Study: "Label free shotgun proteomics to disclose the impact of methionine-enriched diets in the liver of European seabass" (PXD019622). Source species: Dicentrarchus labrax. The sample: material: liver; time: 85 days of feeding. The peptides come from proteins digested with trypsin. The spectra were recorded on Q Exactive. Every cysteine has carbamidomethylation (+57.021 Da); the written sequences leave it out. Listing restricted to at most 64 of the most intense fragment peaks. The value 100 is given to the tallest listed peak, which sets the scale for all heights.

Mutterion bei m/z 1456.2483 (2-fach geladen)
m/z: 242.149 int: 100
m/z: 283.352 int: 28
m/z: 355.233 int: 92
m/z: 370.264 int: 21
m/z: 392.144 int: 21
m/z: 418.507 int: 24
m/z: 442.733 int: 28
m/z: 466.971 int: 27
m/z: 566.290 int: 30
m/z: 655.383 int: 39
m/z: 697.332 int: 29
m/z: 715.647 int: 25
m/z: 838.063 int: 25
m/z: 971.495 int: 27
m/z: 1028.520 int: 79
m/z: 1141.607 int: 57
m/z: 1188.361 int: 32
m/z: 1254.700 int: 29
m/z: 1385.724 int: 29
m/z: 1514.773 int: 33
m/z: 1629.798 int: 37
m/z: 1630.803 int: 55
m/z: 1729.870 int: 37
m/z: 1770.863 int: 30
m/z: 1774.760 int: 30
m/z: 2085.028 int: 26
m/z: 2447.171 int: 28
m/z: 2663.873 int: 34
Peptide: IQLINNMLDQVDEMIIGGGMAFTFLK (prob. 0.90)
Chemical formula: C130H211N31O38S3
Calculated mass: 2910.4693 Da
Precursor error: +4.4 ppm
Intensity explained: 60%
From protein: Phosphoglycerate kinase (pgk1, A0A8C4IFY6)
Location: 222-247
Species: Dicentrarchus labrax
Measured neutral mass: 2910.482 Da
Ions assigned:
m/z 242.149: b2
m/z 355.233: b3
m/z 1028.520: y10
m/z 1141.607: y11
m/z 1630.803: y15 isotope
m/z 655.383: y5
m/z 1629.798: y15
m/z 1514.773: y14
m/z 1770.863: b15
m/z 1254.700: y12
m/z 1385.724: y13
m/z 971.495: y9
m/z 2085.028: y19